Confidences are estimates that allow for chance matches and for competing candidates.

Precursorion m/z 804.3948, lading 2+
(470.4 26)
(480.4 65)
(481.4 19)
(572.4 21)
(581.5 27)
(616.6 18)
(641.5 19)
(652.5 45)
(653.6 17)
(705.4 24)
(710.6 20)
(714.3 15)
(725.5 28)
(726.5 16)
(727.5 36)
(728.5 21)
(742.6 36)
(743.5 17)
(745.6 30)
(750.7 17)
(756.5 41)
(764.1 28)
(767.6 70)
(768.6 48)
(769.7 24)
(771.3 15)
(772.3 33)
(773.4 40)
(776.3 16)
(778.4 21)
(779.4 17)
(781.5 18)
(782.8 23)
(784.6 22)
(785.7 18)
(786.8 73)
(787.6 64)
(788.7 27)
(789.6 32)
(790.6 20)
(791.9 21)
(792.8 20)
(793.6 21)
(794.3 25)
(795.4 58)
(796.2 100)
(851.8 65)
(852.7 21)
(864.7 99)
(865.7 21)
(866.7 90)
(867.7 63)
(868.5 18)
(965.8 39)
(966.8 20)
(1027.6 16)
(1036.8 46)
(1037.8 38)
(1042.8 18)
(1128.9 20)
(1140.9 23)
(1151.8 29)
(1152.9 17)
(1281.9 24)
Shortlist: {"NNDLDAVVDATPAHR": "secure"}
PTMs: none
Formula: C66H106N22O25
Monoisotopic mass: 1606.7699 Da
Error: +3.2 ppm
Share of listed intensity explained: 37%
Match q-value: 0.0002
Residues the ladder does not order: N1-L4, P12-R15
Explained peaks:
480.4: y4
581.5: y5
652.5: y6
767.6: y7
866.7: y8
965.8: y9
1036.8: y10
1151.8: y11
572.4: b5
742.6: b7
1027.6: b10
725.5: b7-NH3
795.4: p-H2O(2+)
481.4: y4 iso1
653.6: y6 iso1
726.5: b7-NH3 iso1
743.5: b7 iso1
867.7: y8 iso1
966.8: y9 iso1
1037.8: y10 iso1
1152.9: y11 iso1

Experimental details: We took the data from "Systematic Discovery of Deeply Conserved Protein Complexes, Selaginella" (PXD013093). organism=Selaginella moellendorffii. Recorded for this sample: run type: fraction series; material: green tissue; extract: native protein extract, size exclusion chromatography; fraction: SEC fraction 23. Enzymatic digestion was performed using trypsin. These spectra were measured on Orbitrap Fusion Lumos. Fragments were measured at unit resolution, so match them within 0.5 m/z.